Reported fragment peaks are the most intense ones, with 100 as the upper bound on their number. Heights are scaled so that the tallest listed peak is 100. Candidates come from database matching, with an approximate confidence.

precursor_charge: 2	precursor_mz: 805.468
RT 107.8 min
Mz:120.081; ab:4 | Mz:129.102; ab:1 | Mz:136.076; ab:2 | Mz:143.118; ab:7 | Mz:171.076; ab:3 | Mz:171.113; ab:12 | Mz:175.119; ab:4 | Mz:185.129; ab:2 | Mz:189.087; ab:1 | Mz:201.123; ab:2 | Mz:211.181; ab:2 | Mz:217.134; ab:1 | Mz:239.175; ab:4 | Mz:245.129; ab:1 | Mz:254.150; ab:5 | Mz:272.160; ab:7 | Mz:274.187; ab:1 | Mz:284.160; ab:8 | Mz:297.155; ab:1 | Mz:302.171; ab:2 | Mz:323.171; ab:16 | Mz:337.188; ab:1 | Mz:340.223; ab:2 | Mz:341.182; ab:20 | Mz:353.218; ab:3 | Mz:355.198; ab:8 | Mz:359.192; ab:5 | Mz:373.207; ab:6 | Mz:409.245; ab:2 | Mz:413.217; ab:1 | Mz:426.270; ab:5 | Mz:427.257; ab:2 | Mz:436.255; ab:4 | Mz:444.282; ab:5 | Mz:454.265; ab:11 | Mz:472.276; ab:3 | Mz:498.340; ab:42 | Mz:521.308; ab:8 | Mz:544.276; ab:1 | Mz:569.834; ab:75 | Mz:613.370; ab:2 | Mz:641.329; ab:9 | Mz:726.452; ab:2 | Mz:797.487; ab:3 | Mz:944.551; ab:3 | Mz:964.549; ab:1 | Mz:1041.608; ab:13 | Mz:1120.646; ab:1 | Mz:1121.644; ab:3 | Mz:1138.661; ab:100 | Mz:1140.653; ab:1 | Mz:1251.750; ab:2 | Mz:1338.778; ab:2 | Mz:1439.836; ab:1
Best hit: AVTSLPPFALDPIIR - 99%
Modifications: none
Chemical formula: C76H124N18O20
Calculated monoisotopic mass: 1608.9239 Da
Matched intensity: 85%
Observed mass: 1608.921 Da
Order taken from the database: A1-V2, P12-I14
Annotation: imm(F) = 120.081; a2 = 143.118; internal TS-H2O = 171.076; b2 = 171.113; y1 = 175.119; internal AL = 185.129; internal TS = 189.087; internal VT = 201.123; internal PF-CO = 217.134; internal PF = 245.129; b3-H2O = 254.150; b3 = 272.160; internal TSL-H2O = 284.160; internal TSL = 302.171; b4-H2O = 341.182; b4 = 359.192; internal PPFA = 413.217; a5 = 444.282; b5-H2O = 454.265; b5 = 472.276; y4 = 498.340; y9++ = 521.308; internal PFALD = 544.276; y10++ = 569.834; y5 = 613.370; internal PPFALD = 641.329; y6 = 726.452; y7 = 797.487; y8 = 944.551; y9 = 1041.608; y10-H2O = 1120.646; y10-NH3 = 1121.644; y10 = 1138.661; y11 = 1251.750; y12 = 1338.778; y13 = 1439.836

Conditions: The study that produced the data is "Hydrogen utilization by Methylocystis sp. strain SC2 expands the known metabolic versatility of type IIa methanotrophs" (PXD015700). The sample under study is from Methylocystis hydrogenophila. Conditions of this sample: strain: SC2; material: cells. Protease used: trypsin. Mass spectrometer used: Q Exactive.